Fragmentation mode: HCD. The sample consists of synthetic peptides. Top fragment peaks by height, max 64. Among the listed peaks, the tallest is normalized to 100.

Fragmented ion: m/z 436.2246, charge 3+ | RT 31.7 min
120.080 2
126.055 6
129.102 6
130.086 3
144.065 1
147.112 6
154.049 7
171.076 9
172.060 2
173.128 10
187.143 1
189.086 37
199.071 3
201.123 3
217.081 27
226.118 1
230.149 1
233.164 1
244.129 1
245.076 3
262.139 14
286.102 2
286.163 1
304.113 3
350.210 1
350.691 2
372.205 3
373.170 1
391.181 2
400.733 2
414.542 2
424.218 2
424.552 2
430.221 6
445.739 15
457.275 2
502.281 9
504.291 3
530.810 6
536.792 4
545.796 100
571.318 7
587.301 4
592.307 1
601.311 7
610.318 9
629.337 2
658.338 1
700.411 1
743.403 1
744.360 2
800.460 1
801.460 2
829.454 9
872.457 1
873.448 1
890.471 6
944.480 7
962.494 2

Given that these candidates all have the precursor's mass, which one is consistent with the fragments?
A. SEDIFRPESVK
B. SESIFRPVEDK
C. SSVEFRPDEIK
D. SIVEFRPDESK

B: SESIFRPVEDK.

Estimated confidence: 0.99
Annotation: 120.080 is imm F, 129.102 is y_1-H2O, 130.086 is y_1-NH3, 147.112 is y_1, 173.128 is int. SI-CO, 189.086 is a_2, 199.071 is b_2-H2O, 201.123 is int. SI, 217.081 is b_2, 244.129 is y_2-H2O, 245.076 is int. ED, 262.139 is y_2, 286.102 is b_3-H2O, 304.113 is b_3, 372.205 is y_6 2+, 373.170 is y_3-H2O, 391.181 is y_3, 430.221 is precursor-H2O 3+, 445.739 is y_7 2+, 502.281 is y_8 2+, 504.291 is int. SIFR, 536.792 is y_9-H2O 2+, 545.796 is y_9 2+, 587.301 is y_5, 601.311 is y_10-H2O 2+, 610.318 is y_10 2+, 743.403 is y_6, 872.457 is y_7-H2O, 873.448 is y_7-NH3, 890.471 is y_7